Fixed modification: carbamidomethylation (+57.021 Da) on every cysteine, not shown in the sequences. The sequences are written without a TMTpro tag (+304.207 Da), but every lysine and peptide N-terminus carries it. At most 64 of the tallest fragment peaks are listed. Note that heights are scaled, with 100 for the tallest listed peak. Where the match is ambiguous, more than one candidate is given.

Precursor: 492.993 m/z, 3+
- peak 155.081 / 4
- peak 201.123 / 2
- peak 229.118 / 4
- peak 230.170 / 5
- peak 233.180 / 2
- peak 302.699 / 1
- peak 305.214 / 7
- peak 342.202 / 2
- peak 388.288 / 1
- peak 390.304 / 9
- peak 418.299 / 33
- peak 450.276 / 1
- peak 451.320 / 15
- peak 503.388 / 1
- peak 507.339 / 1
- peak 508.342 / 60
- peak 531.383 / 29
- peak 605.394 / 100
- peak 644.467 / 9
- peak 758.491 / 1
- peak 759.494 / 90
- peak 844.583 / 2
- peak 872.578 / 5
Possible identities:
  IILDIPGK, near certain, 99%
Modifications: only the fixed ones; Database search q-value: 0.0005; Protein: Titin (TTN, A0A9F5I8Y1); Residues: 10543-10550; Order taken from the database: none
Fragment annotation:
y1 451.320
y2 508.342
y3 605.394
b1 418.299
b2 531.383
b3 644.467
b4 759.494
b5 872.578
a1 390.304
a2 503.388
a5 844.583
internal PG 155.081
internal LD-CO 201.123
internal LD 229.118
internal ILD 342.202
cleaved tag 305.214

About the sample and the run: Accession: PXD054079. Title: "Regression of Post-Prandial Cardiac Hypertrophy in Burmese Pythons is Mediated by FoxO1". Organism(s): Python bivittatus. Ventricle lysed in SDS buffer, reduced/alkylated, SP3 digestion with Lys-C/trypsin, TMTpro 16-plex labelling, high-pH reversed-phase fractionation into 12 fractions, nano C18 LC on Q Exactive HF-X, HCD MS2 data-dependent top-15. Sample details: material: heart ventricle tissue; mixed: pooled feeding timepoints (TMT multiplex). Proteins were digested with trypsin. Analysis was carried out on Q Exactive HF-X. Fragment peaks have been charge-reduced to 1+ wherever their charge could be determined.